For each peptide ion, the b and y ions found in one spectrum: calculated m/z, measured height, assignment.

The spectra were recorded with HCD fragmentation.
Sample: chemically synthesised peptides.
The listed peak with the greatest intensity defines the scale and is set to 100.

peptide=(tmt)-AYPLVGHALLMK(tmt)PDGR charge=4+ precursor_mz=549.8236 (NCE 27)
(712.406 50) = y11^2+
(655.718 100) = b14^3+
(615.366 100) = y9^2+
(579.847 100) = y8^2+
(519.800 50) = b8^2+
(484.282 50) = b7^2+
(456.266 50) = y10^3+
(232.140 100) = y2

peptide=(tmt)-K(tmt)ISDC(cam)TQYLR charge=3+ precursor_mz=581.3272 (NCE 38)
(1291.708 1) = b7
(1163.649 2) = b6
(1155.546 10) = y9
(1042.462 14) = y8
(955.430 5) = y7
(902.571 2) = b4
(840.403 34) = y6
(784.431 14) = b9^2+
(727.889 24) = b8^2+
(680.373 7) = y5
(646.358 84) = b7^2+
(587.428 5) = b1
(582.328 43) = b6^2+
(579.325 7) = y4
(531.805 25) = b5^2+
(451.789 100) = b4^2+
(394.276 13) = b3^2+
(350.760 17) = b2^2+
(294.218 36) = b1^2+
(288.203 8) = y2
(175.119 97) = y1

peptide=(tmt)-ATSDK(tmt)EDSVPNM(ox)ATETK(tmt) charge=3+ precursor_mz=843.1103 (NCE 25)
(1136.582 33) = y8
(696.375 100) = b9^2+
(603.324 67) = b7^2+
(568.795 67) = y8^2+

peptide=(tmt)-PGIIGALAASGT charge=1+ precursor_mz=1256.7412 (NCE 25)
(1137.683 24) = b11
(1080.661 62) = b10
(993.629 100) = b9
(922.592 96) = b8
(851.555 89) = b7
(760.420 6) = y9
(738.471 57) = b6
(667.434 21) = b5
(610.413 84) = b4
(497.328 46) = b3
(384.244 6) = b2

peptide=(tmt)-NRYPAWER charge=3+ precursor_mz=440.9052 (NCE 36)
(1017.547 1) = b6
(831.467 8) = b5
(821.394 19) = y6
(663.378 1) = b3
(658.331 100) = y5
(573.798 21) = b7^2+
(561.278 52) = y4
(509.277 22) = b6^2+
(500.314 4) = b2
(490.241 41) = y3
(489.251 4) = y7^2+
(416.237 30) = b5^2+
(411.201 1) = y6^2+
(380.719 7) = b4^2+
(344.213 18) = b1
(332.192 8) = b3^2+
(329.669 14) = y5^2+
(304.162 12) = y2
(250.661 74) = b2^2+
(175.119 83) = y1

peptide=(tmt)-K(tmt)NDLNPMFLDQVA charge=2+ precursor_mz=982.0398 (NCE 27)
(1646.898 2) = b10
(1531.871 2) = b9
(1418.787 4) = b8
(1271.718 5) = b7
(1043.625 21) = b5
(937.516 53) = b12^2+
(929.582 5) = b4
(920.455 7) = y8
(887.982 94) = b11^2+
(823.952 100) = b10^2+
(816.498 11) = b3
(766.439 39) = b9^2+
(709.897 55) = b8^2+
(692.361 2) = y6
(636.363 30) = b7^2+
(587.428 3) = b1
(570.843 7) = b6^2+
(545.293 1) = y5
(432.209 1) = y4
(317.182 3) = y3
(189.123 1) = y2

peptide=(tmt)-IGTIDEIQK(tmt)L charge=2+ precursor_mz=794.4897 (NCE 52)
(971.561 3) = b7
(858.477 24) = b6
(729.434 99) = b5
(617.418 11) = y3
(614.407 16) = b4
(501.323 75) = b3
(489.360 26) = y2
(400.276 100) = b2
(343.254 98) = b1

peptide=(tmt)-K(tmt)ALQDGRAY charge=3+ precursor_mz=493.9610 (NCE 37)
(893.448 17) = y8
(822.410 12) = y7
(709.326 14) = y6
(587.428 5) = b1
(581.268 5) = y5
(536.332 22) = b6^2+
(507.821 100) = b5^2+
(466.241 84) = y4
(450.308 19) = b4^2+
(386.278 21) = b3^2+
(329.736 15) = b2^2+
(294.218 13) = b1^2+
(253.118 13) = y2
(182.081 48) = y1

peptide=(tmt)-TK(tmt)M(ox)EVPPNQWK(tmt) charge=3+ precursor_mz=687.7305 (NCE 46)
(1063.622 2) = b5
(998.562 43) = y6
(964.554 10) = b4
(901.509 52) = y5
(843.458 8) = b10^2+
(804.457 31) = y4
(690.414 30) = y3
(688.476 20) = b2
(687.358 8) = y9^2+
(562.355 67) = y2
(532.315 5) = b5^2+
(499.785 15) = y6^2+
(482.781 33) = b4^2+
(418.259 3) = b3^2+
(376.276 100) = y1
(344.742 21) = b2^2+
(331.218 13) = b1

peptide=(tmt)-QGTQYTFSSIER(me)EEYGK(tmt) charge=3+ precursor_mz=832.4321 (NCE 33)
(1471.727 17) = b11
(1229.600 16) = b9
(1142.568 14) = b8
(1069.534 100) = y16^2+
(1055.536 16) = b7
(950.468 19) = b14^2+
(926.470 32) = y13^2+
(908.468 26) = b6
(854.446 43) = y5
(844.938 25) = y12^2+
(821.425 17) = b12^2+
(807.420 27) = b5
(725.403 34) = y4
(720.880 14) = y10^2+
(644.357 35) = b4
(596.361 57) = y3
(516.298 17) = b3
(512.785 57) = y6^2+
(433.297 39) = y2
(415.250 26) = b2
(376.276 18) = y1
(358.229 66) = b1
(120.081 7) = immonium F

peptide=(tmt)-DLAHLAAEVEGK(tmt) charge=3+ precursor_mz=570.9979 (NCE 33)
(1045.609 1) = y8
(932.525 12) = y7
(861.488 16) = y6
(850.498 2) = b6
(790.451 13) = y5
(779.461 3) = b5
(666.377 21) = b4
(661.408 24) = y4
(639.848 4) = b10^2+
(575.327 8) = b9^2+
(562.340 47) = y3
(529.318 32) = b3
(525.793 54) = b8^2+
(461.271 36) = b7^2+
(458.281 3) = b2
(433.297 38) = y2
(425.753 63) = b6^2+
(390.234 51) = b5^2+
(376.276 4) = y1
(345.197 2) = b1
(333.692 100) = b4^2+

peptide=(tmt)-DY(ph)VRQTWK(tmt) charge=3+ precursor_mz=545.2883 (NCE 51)
(791.461 4) = y4
(687.295 12) = b3
(663.403 10) = y3
(588.227 52) = b2
(562.355 27) = y2
(422.202 9) = b4^2+
(376.276 63) = y1
(345.197 100) = b1